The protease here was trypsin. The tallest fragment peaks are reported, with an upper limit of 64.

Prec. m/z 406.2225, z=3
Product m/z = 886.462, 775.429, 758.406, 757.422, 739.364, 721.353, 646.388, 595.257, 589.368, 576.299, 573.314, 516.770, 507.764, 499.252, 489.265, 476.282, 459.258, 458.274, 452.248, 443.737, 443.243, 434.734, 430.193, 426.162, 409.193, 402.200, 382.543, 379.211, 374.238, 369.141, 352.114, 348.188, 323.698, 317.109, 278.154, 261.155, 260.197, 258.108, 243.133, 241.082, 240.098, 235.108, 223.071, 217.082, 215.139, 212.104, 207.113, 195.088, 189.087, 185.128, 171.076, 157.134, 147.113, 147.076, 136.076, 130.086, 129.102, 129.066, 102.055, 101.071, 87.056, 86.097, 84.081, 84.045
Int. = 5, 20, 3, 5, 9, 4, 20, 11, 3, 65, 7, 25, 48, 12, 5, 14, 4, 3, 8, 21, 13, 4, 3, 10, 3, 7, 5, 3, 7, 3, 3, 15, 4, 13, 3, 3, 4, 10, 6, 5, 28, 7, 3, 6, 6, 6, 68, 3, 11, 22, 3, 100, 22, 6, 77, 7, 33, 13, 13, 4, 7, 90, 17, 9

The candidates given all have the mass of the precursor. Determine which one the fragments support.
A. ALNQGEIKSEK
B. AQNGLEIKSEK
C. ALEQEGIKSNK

C fits best.

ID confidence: 99%
What each peak is: a2 157.134, immonium L/I 86.097, y9-H2O++ 507.764, y1-H2O 129.102, int EQ-H2O 240.098, y9++ 516.770, y1 147.113, b2 185.128, y8-NH3++ 443.737, y6 646.388, y7 775.429, immonium K-NH3 84.081, y3 348.188, y4 476.282, immonium E 102.055, y8-H2O++ 443.243, int EQ 258.108, immonium E-H2O 84.045, y8++ 452.248, immonium N 87.056, y10++ 573.314, y1-NH3 130.086, int LE-CO 215.139, int LE 243.133, y8-NH3 886.462, y7-H2O 757.422, y10+++ 382.543, y4-NH3 459.258, y6++ 323.698, immonium Q 101.071, y7-NH3 758.406, y2 261.155, y7-H2O++ 379.211, y4-H2O 458.274, y5 589.368